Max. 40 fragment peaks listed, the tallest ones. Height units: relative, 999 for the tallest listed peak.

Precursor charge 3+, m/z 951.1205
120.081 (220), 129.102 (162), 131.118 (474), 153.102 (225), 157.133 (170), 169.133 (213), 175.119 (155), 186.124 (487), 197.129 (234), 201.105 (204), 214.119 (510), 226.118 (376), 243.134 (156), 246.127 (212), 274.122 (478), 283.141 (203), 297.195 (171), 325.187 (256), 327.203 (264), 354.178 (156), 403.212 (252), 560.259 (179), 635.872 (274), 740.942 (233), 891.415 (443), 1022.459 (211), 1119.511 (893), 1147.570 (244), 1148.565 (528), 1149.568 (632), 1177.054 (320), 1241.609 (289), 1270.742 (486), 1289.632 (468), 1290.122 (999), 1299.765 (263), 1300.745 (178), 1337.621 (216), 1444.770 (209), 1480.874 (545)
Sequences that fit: {"IC[+57.0215]PQGAITARPYADFAPMGGTC[+57.0215]IPMR": "90%"}
Chemical formula: C123H195N35O35S4 | Mass error: -1.4 ppm | Matched intensity: 35% | Bond coverage: 8 of 25 | Residues whose order the peaks leave open: I1-C2, P3-G5, A6-D14, F15-A16, G19-I23, P24-M25
Matched peaks:
1119.51  y10
1148.57  y21++
274.12  b2
1289.63  y24++
891.42  y8
403.21  y3
120.08  immonium F
1337.62  y12
246.13  a2
1022.46  y9
283.14  internal PQG
560.26  y10++
354.18  internal PQGA
175.12  y1

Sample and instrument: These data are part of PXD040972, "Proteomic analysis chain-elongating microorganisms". Sample details: organism: Clostridium kluyveri-dominated enrichment culture; material: cell pellet; medium: mineral medium. The protease here was trypsin. Tandem mass spectra were obtained on Q Exactive by means of HCD fragmentation.